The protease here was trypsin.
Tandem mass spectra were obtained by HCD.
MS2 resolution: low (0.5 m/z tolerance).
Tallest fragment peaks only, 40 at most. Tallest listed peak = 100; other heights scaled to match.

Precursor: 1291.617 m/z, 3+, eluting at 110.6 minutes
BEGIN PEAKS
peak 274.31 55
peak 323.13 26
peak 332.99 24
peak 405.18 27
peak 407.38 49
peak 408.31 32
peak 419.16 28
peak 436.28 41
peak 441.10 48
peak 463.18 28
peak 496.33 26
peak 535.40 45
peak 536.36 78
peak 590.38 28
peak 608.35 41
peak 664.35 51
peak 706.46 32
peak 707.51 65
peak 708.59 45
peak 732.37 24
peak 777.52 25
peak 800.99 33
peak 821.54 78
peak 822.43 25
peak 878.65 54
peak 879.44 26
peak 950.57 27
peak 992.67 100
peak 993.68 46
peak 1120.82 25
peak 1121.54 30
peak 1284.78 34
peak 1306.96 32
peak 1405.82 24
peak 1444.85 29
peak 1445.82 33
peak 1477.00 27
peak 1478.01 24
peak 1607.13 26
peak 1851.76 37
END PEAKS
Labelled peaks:
mz,ion
992.67,y8+
821.54,b8+
536.36,y4+
707.51,b7+
878.65,y7+
664.35,y5+
407.38,y3+
608.35,b6+
1284.78,b12+
1445.82,b13+ isotope
1306.96,y10+
1121.54,b11+
1444.85,b13+
590.38,b6-H2O+
1477.00,y12+
777.52,y6+
1120.82,y9+
822.43,b8+ isotope
1405.82,y11+
332.99,y5++
1478.01,y12+ isotope
Leading candidate: ATPPQIVNGDQYC[Carbamidomethyl]GDYELFVEAVE[Carbamidomethyl]QNTLQEFLK [70%]; or something unlisted [30%]
Neutral mass: 3871.829 Da